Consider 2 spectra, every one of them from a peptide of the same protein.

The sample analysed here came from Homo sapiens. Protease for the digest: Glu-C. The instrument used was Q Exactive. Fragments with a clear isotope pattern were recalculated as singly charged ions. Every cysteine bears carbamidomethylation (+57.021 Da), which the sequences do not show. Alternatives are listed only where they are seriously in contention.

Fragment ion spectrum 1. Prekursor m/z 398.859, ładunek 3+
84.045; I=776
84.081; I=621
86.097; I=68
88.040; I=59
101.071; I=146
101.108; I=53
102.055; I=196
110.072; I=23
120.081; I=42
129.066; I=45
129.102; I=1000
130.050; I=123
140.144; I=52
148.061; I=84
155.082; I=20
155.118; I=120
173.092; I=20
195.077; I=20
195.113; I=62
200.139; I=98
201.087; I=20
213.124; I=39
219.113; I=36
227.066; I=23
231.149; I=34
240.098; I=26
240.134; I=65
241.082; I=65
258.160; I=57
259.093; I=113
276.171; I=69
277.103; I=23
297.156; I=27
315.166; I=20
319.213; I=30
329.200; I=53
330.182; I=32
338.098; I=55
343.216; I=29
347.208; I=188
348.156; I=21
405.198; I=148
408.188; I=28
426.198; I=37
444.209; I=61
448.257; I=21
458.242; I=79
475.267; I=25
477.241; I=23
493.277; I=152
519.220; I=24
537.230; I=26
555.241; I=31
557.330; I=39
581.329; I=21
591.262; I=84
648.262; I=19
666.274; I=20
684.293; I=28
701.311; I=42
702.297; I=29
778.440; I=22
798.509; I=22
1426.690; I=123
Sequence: KFAEQDAKEE [near certain, 99%]
Identified fragments:
148.061  y(1)
277.103  y(2)
405.198  y(3)
591.262  y(5)
276.171  b(2)
347.208  b(3)
130.050  y(1)-18
259.093  y(2)-18
258.160  b(2)-18
329.200  b(3)-18
330.182  b(3)-17
458.242  b(4)-18
101.108  a(1)
319.213  a(3)
315.166  int(DAK)
348.156  int(FAE)
444.209  int(DAKE)
84.045  immonium E-18
84.081  immonium K-17
88.040  immonium D
101.071  immonium Q
102.055  immonium E
120.081  immonium F

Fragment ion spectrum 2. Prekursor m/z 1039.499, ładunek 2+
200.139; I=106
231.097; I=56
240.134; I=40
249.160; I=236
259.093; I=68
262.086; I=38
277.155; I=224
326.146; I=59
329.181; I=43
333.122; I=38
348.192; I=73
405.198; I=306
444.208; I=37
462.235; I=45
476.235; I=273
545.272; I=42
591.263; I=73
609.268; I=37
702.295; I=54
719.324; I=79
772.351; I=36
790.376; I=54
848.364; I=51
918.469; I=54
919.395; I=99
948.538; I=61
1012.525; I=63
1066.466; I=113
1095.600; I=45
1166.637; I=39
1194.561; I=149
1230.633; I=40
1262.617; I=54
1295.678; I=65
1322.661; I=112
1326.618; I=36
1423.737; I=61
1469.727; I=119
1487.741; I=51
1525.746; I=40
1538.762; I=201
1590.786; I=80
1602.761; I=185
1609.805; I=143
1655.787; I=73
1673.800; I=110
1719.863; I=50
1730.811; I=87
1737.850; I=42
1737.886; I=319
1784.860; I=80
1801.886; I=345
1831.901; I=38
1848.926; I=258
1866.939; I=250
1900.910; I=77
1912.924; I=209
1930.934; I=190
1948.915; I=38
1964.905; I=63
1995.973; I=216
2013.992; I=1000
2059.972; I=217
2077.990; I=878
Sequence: IYANM[+15.9949]FKKFAEQDAKEE [near certain, 99%]
Identified fragments:
405.198  y(3)
476.235  y(4)
591.263  y(5)
719.324  y(6)
848.364  y(7)
919.395  y(8)
1066.466  y(9)
1194.561  y(10)
1322.661  y(11)
1469.727  y(12)
1730.811  y(14)
1964.905  y(16)
277.155  b(2)
348.192  b(3)
462.235  b(4)
609.268  b(5)
1012.525  b(8)
1230.633  b(10)
1487.741  b(12)
1602.761  b(13)
1673.800  b(14)
1801.886  b(15)
1930.934  b(16)
259.093  y(2)-18
702.295  y(6)-17
1737.850  y(15)-64
1900.910  y(16)-64
545.272  b(5)-64
1095.600  b(9)-64
1166.637  b(10)-64
1295.678  b(11)-64
1423.737  b(12)-64
1538.762  b(13)-64
1609.805  b(14)-64
1655.787  b(14)-18
1737.886  b(15)-64
1784.860  b(15)-17
1866.939  b(16)-64
1912.924  b(16)-18
249.160  a(2)
2077.990  parent
200.139  int(AK)
262.086  int(NM[+15.9949])
329.181  int(AKE)
333.122  int(ANM[+15.9949])
444.208  int(DAKE)

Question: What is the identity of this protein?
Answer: Peptidyl-prolyl cis-trans isomerase FKBP5 (FKBP5, Q13451).

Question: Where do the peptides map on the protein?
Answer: IYANMFKKFAEQDAKEE (408-424), KFAEQDAKEE (415-424).

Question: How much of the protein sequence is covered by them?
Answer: The sequence coverage is 17 of 457 residues, equal to 4%.